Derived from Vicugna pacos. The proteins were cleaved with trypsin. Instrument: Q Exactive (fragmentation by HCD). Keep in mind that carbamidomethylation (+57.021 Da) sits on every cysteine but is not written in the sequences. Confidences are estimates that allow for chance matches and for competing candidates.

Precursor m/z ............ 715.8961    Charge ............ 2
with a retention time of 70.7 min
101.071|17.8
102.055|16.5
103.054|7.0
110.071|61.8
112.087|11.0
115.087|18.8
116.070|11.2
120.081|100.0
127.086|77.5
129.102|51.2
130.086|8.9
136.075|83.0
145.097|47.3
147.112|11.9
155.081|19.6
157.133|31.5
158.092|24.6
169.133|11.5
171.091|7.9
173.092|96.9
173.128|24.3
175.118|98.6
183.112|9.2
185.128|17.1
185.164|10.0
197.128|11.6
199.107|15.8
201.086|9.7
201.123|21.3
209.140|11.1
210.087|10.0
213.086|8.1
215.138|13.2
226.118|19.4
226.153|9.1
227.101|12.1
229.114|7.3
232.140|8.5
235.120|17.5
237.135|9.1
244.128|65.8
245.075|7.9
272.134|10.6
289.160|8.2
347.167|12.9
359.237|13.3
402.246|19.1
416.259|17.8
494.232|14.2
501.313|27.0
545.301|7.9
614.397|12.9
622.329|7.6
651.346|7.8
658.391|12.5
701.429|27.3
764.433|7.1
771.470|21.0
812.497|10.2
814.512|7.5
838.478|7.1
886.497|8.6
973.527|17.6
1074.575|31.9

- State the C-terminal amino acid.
  Arginine, symbol R.

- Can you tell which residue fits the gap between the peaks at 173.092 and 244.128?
  A gap of 71.036 fits alanine (A), residue mass 71.037.

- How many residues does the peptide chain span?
  14 residues long.

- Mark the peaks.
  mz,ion
175.118,y_1
232.140,y_2
416.259,y_4
658.391,y_6
771.470,y_7
973.527,y_9
1074.575,y_10
173.092,b_2
244.128,b_3
158.092,y_1-NH3
155.081,b_2-H2O
226.118,b_3-H2O
145.097,a_2
102.055,E immonium
112.087,R-NH3 immonium

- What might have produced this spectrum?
  TAAITSDILEALGR
Reliability: very high, 99%
Also possible: none in contention